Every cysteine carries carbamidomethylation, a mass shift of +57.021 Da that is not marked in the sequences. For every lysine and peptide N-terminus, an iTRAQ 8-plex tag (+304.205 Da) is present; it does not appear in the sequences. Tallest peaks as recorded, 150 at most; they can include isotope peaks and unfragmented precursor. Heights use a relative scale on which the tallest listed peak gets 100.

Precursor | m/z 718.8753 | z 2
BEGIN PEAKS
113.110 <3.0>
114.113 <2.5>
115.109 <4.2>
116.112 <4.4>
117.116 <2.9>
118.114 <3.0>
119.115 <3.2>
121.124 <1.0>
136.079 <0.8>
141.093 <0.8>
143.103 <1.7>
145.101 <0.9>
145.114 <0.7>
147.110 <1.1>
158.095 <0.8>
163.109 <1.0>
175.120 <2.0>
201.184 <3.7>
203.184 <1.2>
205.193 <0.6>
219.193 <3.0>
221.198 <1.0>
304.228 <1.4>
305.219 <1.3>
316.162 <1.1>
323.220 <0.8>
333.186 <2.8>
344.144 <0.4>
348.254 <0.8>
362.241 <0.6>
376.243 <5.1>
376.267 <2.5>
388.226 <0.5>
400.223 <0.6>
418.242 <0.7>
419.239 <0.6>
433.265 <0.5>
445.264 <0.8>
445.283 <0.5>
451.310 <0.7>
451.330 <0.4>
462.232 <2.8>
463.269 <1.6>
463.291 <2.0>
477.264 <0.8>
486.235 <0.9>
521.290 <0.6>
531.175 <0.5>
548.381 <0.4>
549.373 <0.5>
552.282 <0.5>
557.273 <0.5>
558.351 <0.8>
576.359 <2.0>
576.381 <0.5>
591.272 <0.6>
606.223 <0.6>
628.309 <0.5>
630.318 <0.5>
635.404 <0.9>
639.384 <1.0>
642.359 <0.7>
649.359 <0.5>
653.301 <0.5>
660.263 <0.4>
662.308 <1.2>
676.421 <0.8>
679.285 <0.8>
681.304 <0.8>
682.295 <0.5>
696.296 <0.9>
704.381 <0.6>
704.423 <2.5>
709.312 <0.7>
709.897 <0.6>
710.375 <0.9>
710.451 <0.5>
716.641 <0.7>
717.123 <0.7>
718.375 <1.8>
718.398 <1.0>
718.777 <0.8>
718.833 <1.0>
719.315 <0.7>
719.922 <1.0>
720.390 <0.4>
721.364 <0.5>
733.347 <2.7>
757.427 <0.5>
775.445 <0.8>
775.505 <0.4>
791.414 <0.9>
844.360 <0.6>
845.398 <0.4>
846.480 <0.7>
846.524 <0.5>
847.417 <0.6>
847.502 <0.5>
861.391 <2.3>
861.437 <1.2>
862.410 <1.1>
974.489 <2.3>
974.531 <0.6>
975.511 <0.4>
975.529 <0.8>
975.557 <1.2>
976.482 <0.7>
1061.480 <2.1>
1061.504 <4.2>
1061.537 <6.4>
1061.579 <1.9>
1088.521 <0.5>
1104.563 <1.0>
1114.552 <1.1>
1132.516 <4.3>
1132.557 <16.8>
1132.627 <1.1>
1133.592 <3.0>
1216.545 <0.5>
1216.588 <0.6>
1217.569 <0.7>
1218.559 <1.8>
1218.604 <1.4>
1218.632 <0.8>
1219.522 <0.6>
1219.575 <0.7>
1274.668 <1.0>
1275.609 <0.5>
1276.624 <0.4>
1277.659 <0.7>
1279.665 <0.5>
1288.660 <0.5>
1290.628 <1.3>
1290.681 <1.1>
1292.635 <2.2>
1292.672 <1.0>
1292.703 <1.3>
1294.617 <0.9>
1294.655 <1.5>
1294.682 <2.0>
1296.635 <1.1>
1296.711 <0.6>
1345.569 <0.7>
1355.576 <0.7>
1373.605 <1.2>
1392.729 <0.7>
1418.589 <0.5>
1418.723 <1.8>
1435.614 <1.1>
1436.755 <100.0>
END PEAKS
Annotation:
1436.755,p
1061.537,y10
376.243,b1
116.112,reporter ion
115.109,reporter ion
119.115,reporter ion
118.114,reporter ion
113.110,reporter ion
117.116,reporter ion
333.186,y3
462.232,y4
733.347,y7
704.423,b4
114.113,reporter ion
974.489,y9
861.391,y8
576.359,b3
175.120,y1
662.308,y6
975.557,b7
316.162,y3-NH3
1104.563,b8
710.375,p-NH3 2+
558.351,b3-H2O
445.264,b2-H2O
158.095,y1-NH3
348.254,a1
591.272,y5
548.381,a3
Best hit: ASLQAAEETGR (very high)
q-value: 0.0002
Precursor neutral mass: 1435.736 Da
Residues whose order the peaks leave open: T9-G10

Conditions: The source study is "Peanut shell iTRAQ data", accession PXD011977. The analysed material came from Arachis hypogaea. Conditions of this sample: run type: fraction series; material: shell; extract: high-pH reversed-phase peptide fraction; itraq channels: mixed treatment conditions. Proteins were cut into peptides with trypsin. Tandem mass spectra were obtained on TripleTOF 5600.